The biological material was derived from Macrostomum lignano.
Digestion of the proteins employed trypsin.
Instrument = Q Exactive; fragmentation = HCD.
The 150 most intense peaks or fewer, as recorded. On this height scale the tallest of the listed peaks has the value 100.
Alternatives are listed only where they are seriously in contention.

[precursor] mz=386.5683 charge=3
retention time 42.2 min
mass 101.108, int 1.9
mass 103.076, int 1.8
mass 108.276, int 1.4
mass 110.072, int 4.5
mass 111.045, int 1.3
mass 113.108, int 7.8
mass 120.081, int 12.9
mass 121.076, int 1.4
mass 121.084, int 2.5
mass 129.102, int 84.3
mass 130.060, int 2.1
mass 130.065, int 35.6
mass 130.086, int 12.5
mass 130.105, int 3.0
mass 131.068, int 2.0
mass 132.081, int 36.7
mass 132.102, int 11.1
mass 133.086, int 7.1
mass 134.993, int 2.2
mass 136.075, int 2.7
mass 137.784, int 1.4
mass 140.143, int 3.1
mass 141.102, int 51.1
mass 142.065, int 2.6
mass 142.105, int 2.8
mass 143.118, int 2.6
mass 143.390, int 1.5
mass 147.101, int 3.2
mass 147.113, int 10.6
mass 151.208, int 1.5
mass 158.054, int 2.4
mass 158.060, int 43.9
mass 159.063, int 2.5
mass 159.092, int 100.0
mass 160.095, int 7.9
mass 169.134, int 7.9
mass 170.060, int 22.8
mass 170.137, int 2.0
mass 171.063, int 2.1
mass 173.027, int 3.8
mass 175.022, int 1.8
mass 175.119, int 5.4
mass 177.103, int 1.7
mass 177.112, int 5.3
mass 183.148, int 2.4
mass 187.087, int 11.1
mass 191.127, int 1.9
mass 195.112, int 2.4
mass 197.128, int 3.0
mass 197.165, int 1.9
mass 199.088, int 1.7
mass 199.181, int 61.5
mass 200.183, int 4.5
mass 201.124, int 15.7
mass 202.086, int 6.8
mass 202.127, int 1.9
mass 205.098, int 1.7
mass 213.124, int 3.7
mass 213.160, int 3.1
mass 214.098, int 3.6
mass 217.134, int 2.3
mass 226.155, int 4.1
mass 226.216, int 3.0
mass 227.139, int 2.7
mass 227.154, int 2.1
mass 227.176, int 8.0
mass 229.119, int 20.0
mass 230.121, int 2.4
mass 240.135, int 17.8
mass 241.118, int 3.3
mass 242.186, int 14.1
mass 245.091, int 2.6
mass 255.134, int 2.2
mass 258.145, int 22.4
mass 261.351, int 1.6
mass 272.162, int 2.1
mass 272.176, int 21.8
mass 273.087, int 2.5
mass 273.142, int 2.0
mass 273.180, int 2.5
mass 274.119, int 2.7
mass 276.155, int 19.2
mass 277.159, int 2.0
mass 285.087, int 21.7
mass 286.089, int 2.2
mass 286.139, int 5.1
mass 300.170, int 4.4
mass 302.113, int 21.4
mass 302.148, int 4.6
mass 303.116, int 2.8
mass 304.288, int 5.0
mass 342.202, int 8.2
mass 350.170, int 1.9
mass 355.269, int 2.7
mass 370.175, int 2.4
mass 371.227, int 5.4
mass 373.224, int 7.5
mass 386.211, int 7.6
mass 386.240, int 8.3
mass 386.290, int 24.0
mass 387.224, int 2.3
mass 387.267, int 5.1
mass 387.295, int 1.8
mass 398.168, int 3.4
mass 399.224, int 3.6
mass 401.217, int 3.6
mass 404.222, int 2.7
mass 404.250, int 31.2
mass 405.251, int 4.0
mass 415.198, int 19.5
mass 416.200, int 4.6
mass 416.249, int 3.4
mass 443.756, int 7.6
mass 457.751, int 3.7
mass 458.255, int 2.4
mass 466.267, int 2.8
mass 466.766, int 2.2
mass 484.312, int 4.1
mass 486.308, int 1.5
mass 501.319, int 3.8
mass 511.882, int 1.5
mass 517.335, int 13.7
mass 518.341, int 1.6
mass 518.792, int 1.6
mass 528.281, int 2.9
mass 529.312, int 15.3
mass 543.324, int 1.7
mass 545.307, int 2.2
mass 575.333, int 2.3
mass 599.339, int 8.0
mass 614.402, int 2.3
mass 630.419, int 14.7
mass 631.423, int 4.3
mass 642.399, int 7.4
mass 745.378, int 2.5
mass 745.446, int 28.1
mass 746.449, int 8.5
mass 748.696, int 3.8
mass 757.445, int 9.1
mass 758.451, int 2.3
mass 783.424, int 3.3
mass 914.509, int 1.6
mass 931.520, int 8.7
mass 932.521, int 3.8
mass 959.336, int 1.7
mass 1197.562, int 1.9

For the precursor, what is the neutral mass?
1156.683 Da [(m/z − 1.00728) × 3].

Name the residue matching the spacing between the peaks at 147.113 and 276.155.
Peak-to-peak difference 129.042; matches glutamate (E), residue mass 129.043.

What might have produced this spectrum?
IIWDLIKEK
Probability: 0.99

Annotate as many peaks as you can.
  101.108 immonium K
  129.102 y1-H2O
  130.086 y1-NH3
  147.113 y1
  159.092 immonium W
  160.095 immonium W+i
  199.181 a2
  200.183 a2+i
  227.176 b2
  258.145 y2-H2O
  276.155 y2
  277.159 y2+i
  342.202 internal DLI
  355.269 internal LIK
  371.227 internal IKE
  373.224 y6^2
  386.240 y3-H2O
  404.250 y3
  405.251 y3+i
  415.198 internal IWD
  416.200 internal IWD+i
  457.751 y7-NH3^2
  458.255 y7-NH3^2+i
  466.267 y7^2
  466.766 y7^2+i
  484.312 internal LIKE
  517.335 y4
  518.341 y4+i
  528.281 b4
  630.419 y5
  631.423 y5+i
  745.446 y6
  746.449 y6+i
  931.520 y7
  932.521 y7+i

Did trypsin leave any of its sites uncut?
1 altogether: after K7.

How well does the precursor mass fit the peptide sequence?
The calculated m/z is 386.5691, so the error is -2.2 ppm.

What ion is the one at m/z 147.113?
For m/z 147.113, the assignment is y1: the last residue (K), charge 1+.

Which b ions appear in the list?
b2 and b4.